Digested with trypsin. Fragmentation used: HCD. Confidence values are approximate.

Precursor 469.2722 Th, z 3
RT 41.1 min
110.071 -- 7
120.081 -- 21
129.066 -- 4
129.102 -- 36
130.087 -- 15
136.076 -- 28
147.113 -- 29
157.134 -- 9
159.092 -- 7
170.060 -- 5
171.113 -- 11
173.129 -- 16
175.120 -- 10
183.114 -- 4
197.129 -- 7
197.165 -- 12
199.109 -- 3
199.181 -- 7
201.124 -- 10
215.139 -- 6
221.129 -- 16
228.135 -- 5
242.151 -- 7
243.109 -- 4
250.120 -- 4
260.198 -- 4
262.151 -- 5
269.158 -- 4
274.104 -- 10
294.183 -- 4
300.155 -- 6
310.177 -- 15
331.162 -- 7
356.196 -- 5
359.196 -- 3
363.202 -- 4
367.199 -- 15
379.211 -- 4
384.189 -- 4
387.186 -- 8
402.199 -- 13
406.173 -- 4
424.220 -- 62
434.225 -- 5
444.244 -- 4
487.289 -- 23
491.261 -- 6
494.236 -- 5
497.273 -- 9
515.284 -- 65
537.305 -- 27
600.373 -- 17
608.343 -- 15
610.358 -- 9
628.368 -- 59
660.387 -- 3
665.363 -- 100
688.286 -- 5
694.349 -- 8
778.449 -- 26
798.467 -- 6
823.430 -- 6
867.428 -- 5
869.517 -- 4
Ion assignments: 147.113 -> y1, 310.177 -> y2, 367.199 -> y3, 424.220 -> y4, 537.305 -> y5, 269.158 -> y5++, 608.343 -> y6, 665.363 -> y7, 778.449 -> y8, 331.162 -> b3, 402.199 -> b4, 515.284 -> b5, 628.368 -> b6, 798.467 -> b8, 869.517 -> b9, 129.102 -> y1-H2O, 130.087 -> y1-NH3, 199.109 -> b2-NH3, 384.189 -> b4-H2O, 497.273 -> b5-H2O, 610.358 -> b6-H2O, 487.289 -> a5, 600.373 -> a6, 129.066 -> GA internal, 171.113 -> LG internal, 228.135 -> IGG internal, 242.151 -> LGA internal, 274.104 -> SDA internal, 300.155 -> DAI internal, 387.186 -> SDAI internal, 136.076 -> Imm-Y
Putative peptide: KSDAILLGAIGGYK (99%)
Modifications: none | Molecular formula: C64H108N16O19 | Error: -2.1 ppm | Explained intensity: 74% | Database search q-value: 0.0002 | Neutral mass: 1404.795 Da | Order taken from the database: K1-D3